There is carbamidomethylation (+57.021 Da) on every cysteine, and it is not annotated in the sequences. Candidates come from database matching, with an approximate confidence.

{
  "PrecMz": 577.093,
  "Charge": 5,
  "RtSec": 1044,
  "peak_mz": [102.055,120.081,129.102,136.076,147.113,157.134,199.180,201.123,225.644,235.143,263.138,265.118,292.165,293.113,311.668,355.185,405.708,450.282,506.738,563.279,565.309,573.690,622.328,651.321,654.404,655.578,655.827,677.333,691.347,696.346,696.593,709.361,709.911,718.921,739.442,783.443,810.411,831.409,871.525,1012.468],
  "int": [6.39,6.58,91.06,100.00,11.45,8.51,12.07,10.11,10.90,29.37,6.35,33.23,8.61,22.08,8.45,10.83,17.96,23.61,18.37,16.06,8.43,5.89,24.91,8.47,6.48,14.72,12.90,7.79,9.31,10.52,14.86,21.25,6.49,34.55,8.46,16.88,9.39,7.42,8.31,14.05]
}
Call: VYKEMYKTDLEKDIISDTSGDFRK
Estimated probability: 0.90
PTMs: none
Theoretical neutral mass: 2880.4215 Da
Matched intensity: 69%
Order not shown by the fragments: V1-Y2, K3-M5, Y6-K12, D13-I14, S16-D17, F22-R23
Marked peaks:
immonium Y 136.076
y1-H2O 129.102
a2 235.143
y5 622.328
y3 450.282
y6 709.361
y9++ 506.738
y7++ 405.708
y10++ 563.279
y9 1012.468
y1 147.113
y3++ 225.644
y6++ 355.185
int. IS 201.123
y7 810.411
b17+++ 691.347
int. YK 292.165
b5 651.321
y5++ 311.668
y4 565.309
y12++ 677.333
immonium F 120.081
immonium E 102.055
b2 263.138
precursor-NH3^5 573.690

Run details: The sample under study is from Homo sapiens. The digest was prepared with trypsin. Fragmentation was done with HCD.